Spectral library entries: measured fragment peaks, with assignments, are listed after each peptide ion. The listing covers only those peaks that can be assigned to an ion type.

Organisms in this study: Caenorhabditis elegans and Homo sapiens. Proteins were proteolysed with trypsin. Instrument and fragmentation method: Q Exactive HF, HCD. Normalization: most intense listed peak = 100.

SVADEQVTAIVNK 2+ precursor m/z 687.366
102.055 8 imm E
129.102 32 y(1)-H2O
130.087 9 y(1)-NH3
143.117 6 int VA-CO
147.113 22 y(1)
159.077 6 int AD-CO
159.112 100 a(2)
171.113 6 int VA
173.128 6 int VT-CO
183.112 8 int VT-H2O
187.071 8 int AD
187.107 56 b(2)
201.124 7 int VT
228.134 5 int QV
258.109 7 int EQ
258.142 6 b(3)
261.155 20 y(2)
286.142 5 int VAD
286.176 6 int TAI
360.224 24 y(3)
473.306 6 y(4)
544.343 8 y(5)
645.392 18 y(6)
744.461 10 y(7)
872.514 8 y(8)
1001.566 5 y(9)
1187.619 7 y(11)
Assignment confidence: secure